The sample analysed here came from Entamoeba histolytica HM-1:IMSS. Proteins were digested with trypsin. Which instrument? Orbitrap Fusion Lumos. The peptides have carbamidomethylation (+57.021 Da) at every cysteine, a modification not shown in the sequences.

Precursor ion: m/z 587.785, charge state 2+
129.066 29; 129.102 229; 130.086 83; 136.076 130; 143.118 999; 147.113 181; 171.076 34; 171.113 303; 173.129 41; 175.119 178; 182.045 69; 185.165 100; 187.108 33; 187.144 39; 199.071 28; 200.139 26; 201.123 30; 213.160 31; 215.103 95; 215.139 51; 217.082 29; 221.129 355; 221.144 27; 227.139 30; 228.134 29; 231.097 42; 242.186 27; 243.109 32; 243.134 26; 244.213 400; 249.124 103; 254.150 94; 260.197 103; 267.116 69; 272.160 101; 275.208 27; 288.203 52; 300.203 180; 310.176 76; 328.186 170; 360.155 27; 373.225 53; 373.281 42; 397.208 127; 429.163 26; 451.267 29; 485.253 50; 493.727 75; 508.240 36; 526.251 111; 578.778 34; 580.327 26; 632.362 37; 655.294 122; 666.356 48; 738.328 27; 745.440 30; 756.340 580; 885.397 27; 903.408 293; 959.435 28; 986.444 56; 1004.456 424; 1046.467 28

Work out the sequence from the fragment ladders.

Precursor at m/z 587.785 and 2+, hence neutral mass 1173.555 Da.

Series: y; read from: C-terminus; start: water plus a proton (19.018):
y1 147.113: +128.095 = K
y2 310.176: +163.063 = Y
y3 397.208: +87.032 = S
y4 526.251: +129.043 = E
y5 655.294: +129.043 = E
y6 756.340: +101.046 = T
y7 903.408: +147.068 = F
y8 1004.456: +101.048 = T
Interval from the last y ion to the full peptide (MH+): 170.11 = a mass that would fit A + V, or G + L/I

With a proton (1.007) as the starting point, the b ladder from the N-terminus reads:
b2 171.113: +170.106 = a mass that would fit A + V, or G + L/I
b3 272.160: +101.047 = T

That gives [170.106]TFTEESYK; these steps do not settle the rest.

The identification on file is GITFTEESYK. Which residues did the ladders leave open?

GI weighs 170.106, for the gap of 170.106.
Calculated mass 1173.555 Da; observed 1173.555 Da.

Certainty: 0.99
Peak labels: 143.12 -> a2, 756.34 -> y6, 1004.46 -> y8, 221.13 -> TF-CO internal, 171.11 -> b2, 903.41 -> y7, 129.10 -> y1-H2O, 147.11 -> y1, 136.08 -> Imm-Y, 397.21 -> y3, 655.29 -> y5, 526.25 -> y4, 249.12 -> TF internal, 272.16 -> b3, 254.15 -> b3-H2O, 130.09 -> y1-NH3, 310.18 -> y2, 493.73 -> y8-H2O²⁺, 986.44 -> y8-H2O, 215.14 -> IT internal, 231.10 -> TE internal, 187.14 -> IT-CO internal, 508.24 -> y4-H2O, 578.78 -> precursor-H2O²⁺, 217.08 -> ES internal, 199.07 -> ES-H2O internal, 885.40 -> y7-H2O, 738.33 -> y6-H2O